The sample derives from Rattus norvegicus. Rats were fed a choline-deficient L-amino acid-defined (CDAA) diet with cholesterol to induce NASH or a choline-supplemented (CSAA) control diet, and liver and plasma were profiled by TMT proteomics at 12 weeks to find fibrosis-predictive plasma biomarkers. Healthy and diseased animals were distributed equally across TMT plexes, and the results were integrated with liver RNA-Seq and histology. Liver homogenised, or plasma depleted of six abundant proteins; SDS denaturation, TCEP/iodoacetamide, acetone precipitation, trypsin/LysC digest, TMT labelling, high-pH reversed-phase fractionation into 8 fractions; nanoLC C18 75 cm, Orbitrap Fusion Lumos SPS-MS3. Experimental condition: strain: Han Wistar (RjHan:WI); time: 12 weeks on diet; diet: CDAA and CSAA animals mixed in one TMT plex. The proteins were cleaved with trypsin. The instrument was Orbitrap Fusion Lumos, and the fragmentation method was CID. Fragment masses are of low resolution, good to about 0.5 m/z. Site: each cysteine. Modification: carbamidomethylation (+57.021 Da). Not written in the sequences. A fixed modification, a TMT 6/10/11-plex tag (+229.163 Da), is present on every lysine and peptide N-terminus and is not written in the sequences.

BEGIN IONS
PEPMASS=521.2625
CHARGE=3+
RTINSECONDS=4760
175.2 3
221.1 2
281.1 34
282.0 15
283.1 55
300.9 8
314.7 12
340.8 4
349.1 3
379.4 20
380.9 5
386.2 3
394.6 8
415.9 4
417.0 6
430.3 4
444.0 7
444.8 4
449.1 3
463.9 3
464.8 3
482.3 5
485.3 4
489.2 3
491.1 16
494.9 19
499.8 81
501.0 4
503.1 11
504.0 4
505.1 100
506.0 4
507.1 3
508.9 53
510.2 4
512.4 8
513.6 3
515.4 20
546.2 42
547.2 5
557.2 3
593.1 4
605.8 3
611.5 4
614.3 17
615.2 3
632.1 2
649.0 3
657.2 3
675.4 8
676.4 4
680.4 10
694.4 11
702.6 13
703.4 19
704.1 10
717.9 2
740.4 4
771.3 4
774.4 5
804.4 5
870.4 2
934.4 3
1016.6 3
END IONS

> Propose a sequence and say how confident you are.
RLECVEPNCR (secure, 99%)

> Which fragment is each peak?
175.2,y(1)
449.1,y(3)
546.2,y(4)
675.4,y(5)
774.4,y(6)
934.4,y(7)
386.2,b(1)
314.7,b(3)²⁺
1016.6,b(6)
508.9,b(6)²⁺
614.3,b(8)²⁺
694.4,b(9)²⁺
611.5,b(3)-NH3
870.4,b(5)-NH3
499.8,b(6)-H2O²⁺
515.4,prec-H2O³⁺
547.2,y(4) iso1
676.4,y(5) iso1

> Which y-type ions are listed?
y1, y3, y4, y5, y6 and y7.